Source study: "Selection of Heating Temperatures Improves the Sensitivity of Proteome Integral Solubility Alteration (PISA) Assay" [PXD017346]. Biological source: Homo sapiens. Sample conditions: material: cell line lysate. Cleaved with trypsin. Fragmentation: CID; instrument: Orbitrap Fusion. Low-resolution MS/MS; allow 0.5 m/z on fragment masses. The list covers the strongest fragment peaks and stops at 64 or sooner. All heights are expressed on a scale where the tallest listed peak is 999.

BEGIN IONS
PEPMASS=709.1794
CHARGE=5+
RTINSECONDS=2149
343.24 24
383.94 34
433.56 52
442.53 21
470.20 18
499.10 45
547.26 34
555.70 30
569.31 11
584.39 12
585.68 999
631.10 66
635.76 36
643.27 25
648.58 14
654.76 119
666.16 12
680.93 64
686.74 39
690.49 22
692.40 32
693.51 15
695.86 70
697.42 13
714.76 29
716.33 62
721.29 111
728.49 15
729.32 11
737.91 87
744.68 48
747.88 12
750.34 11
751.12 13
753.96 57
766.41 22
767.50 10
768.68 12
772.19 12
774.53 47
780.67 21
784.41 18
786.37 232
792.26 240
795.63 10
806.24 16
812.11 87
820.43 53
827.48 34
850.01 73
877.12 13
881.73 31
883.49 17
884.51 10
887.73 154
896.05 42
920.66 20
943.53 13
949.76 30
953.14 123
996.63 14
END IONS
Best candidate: [+229.1629]-IPEQSVLLLHAC[+47.9847]AHNPTGVDPRPEQWK[+229.1629]
Confidence: 75%
Alternatives: none
Annotation: 690.49 is y3+ | 585.68 is y7++ | 692.40 is y9++ | 721.29 is y10++ | 654.76 is y15+++ | 812.11 is y19+++ | 343.24 is b1+ | 766.41 is b5-H2O+ | 767.50 is b5-H2O+ M+1